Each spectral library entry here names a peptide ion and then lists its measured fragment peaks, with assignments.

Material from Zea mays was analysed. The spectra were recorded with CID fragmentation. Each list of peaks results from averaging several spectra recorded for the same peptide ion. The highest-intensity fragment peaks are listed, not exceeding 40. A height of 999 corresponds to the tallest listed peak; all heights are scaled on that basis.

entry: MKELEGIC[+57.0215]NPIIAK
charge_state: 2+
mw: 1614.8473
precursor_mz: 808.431
MZ: [260.1389, 372.1613, 389.1831, 394.1466, 475.2746, 502.2651, 541.3664, 624.8015, 626.7210, 629.3073, 631.3066, 645.7942, 654.3379, 655.4134, 659.2990, 669.2489, 698.8164, 701.3256, 702.3213, 736.6449, 742.9000, 756.8700, 758.3927, 799.9028, 801.4146, 810.0344, 810.4407, 815.4312, 817.4320, 865.4049, 930.5141, 985.5318, 987.5652, 1067.4897, 1075.4720, 1114.5710, 1227.6610, 1356.7020, 1358.6932, 1398.7059]
h: [480, 172, 392, 170, 234, 267, 356, 254, 143, 500, 224, 161, 159, 205, 148, 142, 303, 277, 294, 198, 215, 191, 150, 315, 440, 400, 879, 339, 237, 153, 171, 999, 188, 160, 170, 855, 218, 162, 189, 235]
ion: ["b2", "b3-NH3", "b3", null, null, "b4", "y5", null, null, null, "b5", null, null, "y6", null, null, null, null, null, null, "y13++", null, null, "prec-NH3++", "b7", null, null, "y7", null, null, null, "y9", null, null, "b9", "y10", "y11", "y12", null, "b12"]
Probability: 0.99

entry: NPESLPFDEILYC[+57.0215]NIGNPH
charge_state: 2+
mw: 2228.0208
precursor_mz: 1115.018
MZ: [253.1234, 341.1386, 367.1634, 410.1621, 411.1528, 424.1859, 428.1701, 470.2086, 495.2452, 506.2168, 513.2582, 523.2429, 529.2711, 537.2651, 541.2530, 651.3091, 769.3713, 785.3702, 811.3410, 844.8794, 849.8834, 850.3836, 853.3058, 870.4177, 900.3980, 901.4156, 974.4046, 1009.9551, 1029.4325, 1045.4641, 1046.4731, 1057.9832, 1087.4818, 1106.0032, 1106.4940, 1142.5216, 1200.5641, 1255.6143, 1256.6084, 1688.7589]
h: [92, 100, 53, 200, 74, 214, 217, 54, 60, 84, 187, 999, 67, 61, 631, 150, 66, 79, 316, 148, 62, 77, 44, 45, 66, 86, 315, 55, 63, 42, 42, 138, 160, 120, 260, 74, 47, 66, 71, 126]
ion: ["y2", "b3", "y3", "b4-H2O", "b4-NH3", "y4", "b4", null, null, null, "a5", "b5-H2O", null, "y5", "b5", "y6", null, "b7", "y7", "y14++", null, null, null, null, "b8", "y15++", "y8", null, "b9", null, null, "y18++", "y9", "prec-H2O++", "prec-NH3++", "b10", "y10", "b11", "b11 iso1", "y14"]
Probability: 0.99

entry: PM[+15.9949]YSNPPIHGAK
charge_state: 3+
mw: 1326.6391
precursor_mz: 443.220
MZ: [245.0895, 283.1022, 359.2335, 360.2047, 392.2199, 394.2119, 408.1511, 412.2227, 452.2178, 456.2493, 473.2751, 476.2521, 477.1733, 495.1836, 503.2809, 525.3028, 539.2489, 545.2227, 570.2922, 587.3160, 591.2112, 591.3136, 598.2824, 600.3377, 604.3387, 609.2219, 621.3163, 622.3579, 626.2775, 659.3619, 669.3571, 686.3824, 696.3713, 697.3523, 719.4070, 773.3447, 783.3299, 783.4341, 788.4142, 800.3653]
h: [73, 56, 54, 53, 242, 40, 55, 158, 40, 43, 141, 45, 43, 62, 47, 119, 145, 62, 109, 999, 45, 45, 110, 128, 48, 178, 46, 315, 384, 43, 95, 850, 62, 65, 189, 49, 102, 339, 109, 55]
ion: ["b2", null, null, "y7++", null, "y4-H2O", "b3", "y4", null, null, null, "PIHGA internal", "b4-H2O", "b4", null, "y5", null, "b5-CH4SO", null, null, "b5-H2O", null, null, null, null, "b5", null, "y6", null, null, null, null, null, null, "y7", null, null, null, null, null]
Probability: 0.99

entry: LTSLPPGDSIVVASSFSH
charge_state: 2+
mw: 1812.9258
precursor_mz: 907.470
MZ: [266.1444, 284.1551, 302.1657, 369.2444, 387.2540, 397.2378, 415.2478, 477.2010, 484.3044, 494.2898, 512.2990, 564.2341, 635.2700, 666.3366, 691.3320, 700.3364, 734.3369, 756.8785, 765.4027, 781.3973, 800.3927, 800.8935, 833.4049, 898.4543, 909.4471, 946.4851, 1033.5200, 1205.5619, 1302.6158, 1399.6692]
h: [31, 113, 65, 45, 104, 160, 118, 22, 25, 44, 50, 38, 61, 24, 27, 999, 55, 49, 24, 23, 21, 24, 40, 34, 58, 17, 34, 16, 68, 167]
ion: [null, "b3-H2O", "b3", null, "a4", "b4-H2O", "b4", "y4", "a5", "b5-H2O", "b5", "y5", "y6", null, "y14-H2O++", "y14++", "y7", "y15++", null, "b8", "y16++", "y16++ iso1", "y8", "prec-H2O++", null, "y9", "y10", "y12", "y13", "y14"]
Probability: 0.99